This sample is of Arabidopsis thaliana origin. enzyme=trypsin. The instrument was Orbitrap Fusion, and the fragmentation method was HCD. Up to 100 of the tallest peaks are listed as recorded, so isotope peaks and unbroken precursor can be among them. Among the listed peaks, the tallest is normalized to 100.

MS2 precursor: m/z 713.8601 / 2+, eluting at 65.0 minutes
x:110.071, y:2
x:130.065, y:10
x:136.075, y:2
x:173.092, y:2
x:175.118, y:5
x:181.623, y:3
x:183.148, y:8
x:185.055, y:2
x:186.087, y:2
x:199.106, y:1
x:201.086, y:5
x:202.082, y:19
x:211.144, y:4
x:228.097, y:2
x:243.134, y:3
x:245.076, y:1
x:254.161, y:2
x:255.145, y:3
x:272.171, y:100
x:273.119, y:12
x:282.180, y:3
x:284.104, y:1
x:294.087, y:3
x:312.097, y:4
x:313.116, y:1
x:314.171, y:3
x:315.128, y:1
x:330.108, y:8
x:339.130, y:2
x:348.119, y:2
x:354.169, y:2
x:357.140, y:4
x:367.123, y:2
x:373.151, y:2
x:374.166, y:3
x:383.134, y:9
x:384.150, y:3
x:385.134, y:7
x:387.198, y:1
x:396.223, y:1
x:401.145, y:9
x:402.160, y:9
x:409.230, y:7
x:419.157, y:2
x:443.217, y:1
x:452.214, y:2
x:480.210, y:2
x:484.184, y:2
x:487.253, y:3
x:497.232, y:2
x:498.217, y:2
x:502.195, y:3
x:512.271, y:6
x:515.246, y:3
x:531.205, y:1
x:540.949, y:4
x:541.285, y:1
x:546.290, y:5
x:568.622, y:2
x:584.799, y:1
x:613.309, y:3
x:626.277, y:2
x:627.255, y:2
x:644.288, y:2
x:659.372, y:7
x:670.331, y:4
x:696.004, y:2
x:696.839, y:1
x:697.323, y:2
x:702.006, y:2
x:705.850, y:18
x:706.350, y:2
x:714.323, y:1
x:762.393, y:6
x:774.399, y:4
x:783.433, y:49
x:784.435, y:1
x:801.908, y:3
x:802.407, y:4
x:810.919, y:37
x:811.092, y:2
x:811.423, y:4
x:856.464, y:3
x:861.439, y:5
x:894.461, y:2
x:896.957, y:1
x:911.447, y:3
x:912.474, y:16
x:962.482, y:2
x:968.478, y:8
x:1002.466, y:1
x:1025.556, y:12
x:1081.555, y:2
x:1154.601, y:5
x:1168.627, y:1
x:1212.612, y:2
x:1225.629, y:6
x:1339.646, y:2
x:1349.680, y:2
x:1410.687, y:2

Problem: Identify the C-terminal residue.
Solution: The residue is arginine (R).

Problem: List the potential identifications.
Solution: SNAELEPSVLDPR
Match probability: 99%

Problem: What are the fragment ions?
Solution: 175.118 [y1], 272.171 [y2], 387.198 [y3], 783.433 [y7], 912.474 [y8], 1025.556 [y9], 1154.601 [y10], 1225.629 [y11], 202.082 [b2], 273.119 [b3], 402.160 [b4], 515.246 [b5], 644.288 [b6], 254.161 [y2-H2O], 255.145 [y2-NH3], 894.461 [y8-H2O], 185.055 [b2-NH3], 384.150 [b4-H2O], 385.134 [b4-NH3], 497.232 [b5-H2O], 498.217 [b5-NH3], 626.277 [b6-H2O], 627.255 [b6-NH3], 374.166 [a4], 487.253 [a5], 173.092 [int AE-CO], 186.087 [int NA], 201.086 [int AE], 243.134 [int EL], 314.171 [int AEL], 315.128 [int NAE], 512.271 [int PSVLD], 784.435 [y7 isotope]

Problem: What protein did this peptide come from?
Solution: Nitrate reductase [NADH] 2 (NIA2, P11035), residues 84 to 96 (other genes whose proteins hold it: 3).

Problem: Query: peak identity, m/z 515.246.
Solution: m/z 515.246 represents b5, namely the first 5 residues (SNAEL), charge 1+.